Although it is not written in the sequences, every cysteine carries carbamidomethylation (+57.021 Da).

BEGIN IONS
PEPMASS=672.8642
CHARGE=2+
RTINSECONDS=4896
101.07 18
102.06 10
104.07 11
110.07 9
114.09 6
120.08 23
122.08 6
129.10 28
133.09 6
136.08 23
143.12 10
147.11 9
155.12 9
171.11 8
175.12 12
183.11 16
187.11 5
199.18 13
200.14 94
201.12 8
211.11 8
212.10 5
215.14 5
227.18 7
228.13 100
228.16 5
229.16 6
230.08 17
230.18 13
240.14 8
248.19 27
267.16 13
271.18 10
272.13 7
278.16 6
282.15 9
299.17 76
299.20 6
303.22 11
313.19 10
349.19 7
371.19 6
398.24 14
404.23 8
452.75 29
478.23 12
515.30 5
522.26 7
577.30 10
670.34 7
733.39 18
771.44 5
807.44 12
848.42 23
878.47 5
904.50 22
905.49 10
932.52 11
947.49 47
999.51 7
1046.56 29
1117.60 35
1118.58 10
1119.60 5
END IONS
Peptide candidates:
1) NLAVVDGVVEAMK	0.99
Formula: C58H101N15O19S; Monoisotopic mass: 1343.7119 Da; Error: +1.5 ppm; Organism: Marchantia polymorpha; Order not shown by the fragments: N1-L2, G7-V8
Assignments: 102.06 [imm. E] | 129.10 [y1-H2O] | 143.12 [int AV-CO] | 147.11 [y1] | 171.11 [int AV] | 200.14 [a2] | 211.11 [b2-NH3] | 228.13 [b2] | 271.18 [a3] | 272.13 [int VDG] | 278.16 [y2] | 282.15 [b3-NH3] | 299.17 [b3] | 349.19 [y3] | 371.19 [int VVDG] | 398.24 [b4] | 478.23 [y4] | 577.30 [y5] | 733.39 [y7] | 848.42 [y8] | 947.49 [y9] | 1046.56 [y10] | 1117.60 [y11]

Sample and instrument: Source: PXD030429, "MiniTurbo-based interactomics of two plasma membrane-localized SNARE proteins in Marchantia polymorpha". The biological material was derived from Marchantia polymorpha. The study sets up miniTurbo-based proximity biotin labelling in the liverwort Marchantia polymorpha, using the plasma membrane SNARE proteins MpSYP12A and MpSYP13B as baits. Streptavidin pulldowns are compared with a Myc co-immunoprecipitation approach to identify candidate interactors of each SNARE. Proteins were cut into peptides with trypsin. The measurements used Q Exactive as the mass spectrometer and HCD for fragmentation.